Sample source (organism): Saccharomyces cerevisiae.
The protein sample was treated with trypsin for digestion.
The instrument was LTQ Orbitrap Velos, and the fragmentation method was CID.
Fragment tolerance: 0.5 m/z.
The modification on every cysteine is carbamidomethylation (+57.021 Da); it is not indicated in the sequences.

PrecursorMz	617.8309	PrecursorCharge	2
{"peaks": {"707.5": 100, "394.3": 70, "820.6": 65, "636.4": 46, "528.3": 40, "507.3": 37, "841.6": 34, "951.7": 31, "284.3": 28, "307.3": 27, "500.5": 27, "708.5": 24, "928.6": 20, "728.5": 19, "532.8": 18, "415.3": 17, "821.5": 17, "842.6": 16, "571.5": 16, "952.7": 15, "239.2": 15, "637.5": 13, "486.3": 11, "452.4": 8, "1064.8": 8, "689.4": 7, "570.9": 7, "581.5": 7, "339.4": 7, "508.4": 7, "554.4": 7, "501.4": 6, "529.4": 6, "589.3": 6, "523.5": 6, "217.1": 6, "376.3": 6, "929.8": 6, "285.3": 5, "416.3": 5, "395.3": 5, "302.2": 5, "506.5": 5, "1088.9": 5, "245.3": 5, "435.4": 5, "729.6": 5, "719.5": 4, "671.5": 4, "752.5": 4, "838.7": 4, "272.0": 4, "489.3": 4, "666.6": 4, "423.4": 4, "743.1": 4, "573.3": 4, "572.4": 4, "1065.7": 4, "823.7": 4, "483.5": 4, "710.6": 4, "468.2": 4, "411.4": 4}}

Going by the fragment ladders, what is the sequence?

The precursor's neutral mass is 1233.647 Da, given m/z 617.8309 and charge 2+.

y series, reading in from the C-terminus, initial value water plus a proton (19.018):
y2 307.3: +288.3 = a gap that could be C(+57.02) + K/Q
y3 394.3: +87.0 = S
y4 507.3: +113.0 = L/I
y5 636.4: +129.1 = E
y6 707.5: +71.1 = A
y7 820.6: +113.1 = L/I
y8 951.7: +131.1 = M
y9 1064.8: +113.1 = L/I
What is left from the last y ion to MH+: 169.9 = a gap that could be A + V, or G + L/I

b ions, from the N-terminus, starting at a proton (1.007):
b? 284.3: +283.3 = a gap that could be P + W
b? 415.3: +131.0 = M
b? 528.3: +113.0 = L/I
b? 728.5: +200.2 = a gap that could be A + E, or L/I + S, or T + V
b? 841.6: +113.1 = L/I
b? 928.6: +87.0 = S
From the final b ion to the full peptide (MH+, water subtracted): 288.0 = a gap that could be C(+57.02) + K/Q

Partial sequence: [169.9 Da]LMLAELS[288.3 Da]. Each L may be isoleucine.

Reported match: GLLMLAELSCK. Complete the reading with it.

The gap of 169.9 is GL, calculated 170.106.
The gap of 288.3 is C[Carbamidomethyl]K, calculated 288.126.
Its calculated mass is 1233.646 Da, and the precursor gives 1233.647.

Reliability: 99%
Fragment matches:
* 284.3 = b3
* 307.3 = y2
* 376.3 = y3-18
* 394.3 = y3
* 395.3 = y3 isotope
* 415.3 = b4
* 416.3 = b4 isotope
* 489.3 = y4-18
* 500.5 = a5
* 507.3 = y4
* 508.4 = y4 isotope
* 528.3 = b5
* 529.4 = b5 isotope
* 532.8 = y9^2
* 571.5 = a6
* 581.5 = b6-18
* 636.4 = y5
* 637.5 = y5 isotope
* 689.4 = y6-18
* 707.5 = y6
* 708.5 = y6 isotope
* 728.5 = b7
* 729.6 = b7 isotope
* 820.6 = y7
* 821.5 = y7 isotope
* 841.6 = b8
* 842.6 = b8 isotope
* 928.6 = b9
* 929.8 = b9 isotope
* 951.7 = y8
* 952.7 = y8 isotope
* 1064.8 = y9
* 1065.7 = y9 isotope